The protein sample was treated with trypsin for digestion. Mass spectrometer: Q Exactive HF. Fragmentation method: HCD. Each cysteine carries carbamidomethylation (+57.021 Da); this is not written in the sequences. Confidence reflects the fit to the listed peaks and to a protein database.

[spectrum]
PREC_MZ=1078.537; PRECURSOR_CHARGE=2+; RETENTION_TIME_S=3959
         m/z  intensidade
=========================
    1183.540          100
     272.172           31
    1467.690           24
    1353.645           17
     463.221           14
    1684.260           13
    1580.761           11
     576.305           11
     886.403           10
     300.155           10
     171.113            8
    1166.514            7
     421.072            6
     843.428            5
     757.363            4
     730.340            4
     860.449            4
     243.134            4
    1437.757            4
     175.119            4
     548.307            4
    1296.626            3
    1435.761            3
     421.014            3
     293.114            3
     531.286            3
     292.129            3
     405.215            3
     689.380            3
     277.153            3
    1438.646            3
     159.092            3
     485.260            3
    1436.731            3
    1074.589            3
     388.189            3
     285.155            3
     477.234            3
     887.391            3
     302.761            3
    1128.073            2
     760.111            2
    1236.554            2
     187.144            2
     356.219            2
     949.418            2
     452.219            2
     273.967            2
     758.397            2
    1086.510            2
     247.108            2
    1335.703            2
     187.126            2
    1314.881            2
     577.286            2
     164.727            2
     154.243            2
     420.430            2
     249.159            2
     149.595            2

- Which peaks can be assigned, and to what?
  y10 at 1183.540, y13 at 1467.690, y12 at 1353.645, b4 at 463.221, y14 at 1580.761, b5 at 576.305, y7 at 886.403, b3 at 300.155, b2 at 171.113, y10-NH3 at 1166.514, b8-NH3 at 843.428, y6 at 757.363, b8 at 860.449, y1 at 175.119, a5 at 548.307, y11 at 1296.626, internal-EY at 293.114, b6 at 689.380, internal-YL at 277.153, internal-ING at 285.155, y3 at 452.219, internal-YL-CO at 249.159

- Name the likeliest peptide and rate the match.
  AVEYLINGIPAEEGTFYNR [confident, 99%]

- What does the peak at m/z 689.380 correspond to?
  m/z: 689.380 | Ion: b6 | Description: the first 6 residues (AVEYLI), charge 1+